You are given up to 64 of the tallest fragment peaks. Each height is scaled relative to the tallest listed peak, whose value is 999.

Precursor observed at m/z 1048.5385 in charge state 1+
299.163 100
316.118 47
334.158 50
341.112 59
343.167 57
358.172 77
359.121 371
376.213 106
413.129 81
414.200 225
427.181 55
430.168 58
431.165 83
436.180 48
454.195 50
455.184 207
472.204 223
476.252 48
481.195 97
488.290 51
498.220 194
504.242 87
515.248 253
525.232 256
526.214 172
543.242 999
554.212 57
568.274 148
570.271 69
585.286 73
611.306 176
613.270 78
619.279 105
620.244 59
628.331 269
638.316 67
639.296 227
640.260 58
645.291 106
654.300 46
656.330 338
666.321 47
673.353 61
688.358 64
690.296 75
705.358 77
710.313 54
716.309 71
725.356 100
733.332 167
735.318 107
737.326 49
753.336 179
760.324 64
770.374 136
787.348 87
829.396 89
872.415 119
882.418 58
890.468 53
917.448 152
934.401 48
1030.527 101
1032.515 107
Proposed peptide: ALNDEINFL [99%]
Modifications: none
Chemical formula: C47H73N11O16
Monoisotopic mass: 1047.5237 Da
Precursor mass error: +7.2 ppm
Share of listed intensity explained: 55%
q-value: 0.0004
Protein: Keratin, type II cytoskeletal 7 (KRT7, P08729)
Location: 217-225
Observed mass: 1047.531 Da
Residues whose order the peaks leave open: A1-D4
Fragment ions:
414.200 b4
543.242 b5
656.330 b6
770.374 b7
917.448 b8
488.290 y4-18
733.332 y6-17
525.232 b5-18
526.214 b5-17
638.316 b6-18
639.296 b6-17
753.336 b7-17
515.248 a5
628.331 a6
1030.527 parent-18
341.112 internal NDE-18
343.167 internal LND
359.121 internal NDE
472.204 internal LNDE
504.242 internal EINF

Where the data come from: Derived from Homo sapiens. Recorded for this sample: material: pancreatic islets; clinical group: non-diabetic donor; treatment: none (untreated); extract: HLA class I-bound peptides (W6/32 immunoprecipitation). The peptides under study were measured in the absence of a protease digestion step. Measurements were performed with timsTOF SCP as the instrument.